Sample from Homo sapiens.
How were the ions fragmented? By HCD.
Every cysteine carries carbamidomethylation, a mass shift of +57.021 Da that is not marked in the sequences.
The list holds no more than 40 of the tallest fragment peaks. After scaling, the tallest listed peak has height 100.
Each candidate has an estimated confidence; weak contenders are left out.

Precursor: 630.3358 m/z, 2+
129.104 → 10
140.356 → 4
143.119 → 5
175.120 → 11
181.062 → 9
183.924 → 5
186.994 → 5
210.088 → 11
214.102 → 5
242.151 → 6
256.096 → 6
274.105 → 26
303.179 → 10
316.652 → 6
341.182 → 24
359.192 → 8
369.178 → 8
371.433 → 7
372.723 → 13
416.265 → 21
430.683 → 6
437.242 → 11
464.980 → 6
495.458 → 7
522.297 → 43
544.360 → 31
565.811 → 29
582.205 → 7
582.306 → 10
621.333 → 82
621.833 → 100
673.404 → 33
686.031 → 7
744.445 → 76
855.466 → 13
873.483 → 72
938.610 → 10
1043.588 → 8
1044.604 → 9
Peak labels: y1 (175.120), internal-LQ (242.151), b3-H2O (256.096), b3 (274.105), y2 (303.179), b4-H2O (369.178), y6 2+ (372.723), y3 (416.265), y7 2+ (437.242), y9 2+ (522.297), y4 (544.360), y10 2+ (565.811), parent-H2O 2+ (621.333), parent-H2O 2+ isotope (621.833), y5 (673.404), y6 (744.445), y7-H2O (855.466), y7 (873.483), y9 (1043.588)
First choice: ESGLEAEKLQR
Match probability: 99%
Also possible: none in contention
PTMs: none
From protein: Ras association domain-containing protein 8 (RASSF8, Q8NHQ8)
Position in protein: 269-279
Taxon: Homo sapiens
Measured neutral mass: 1258.657 Da
Residues the ladder does not order: none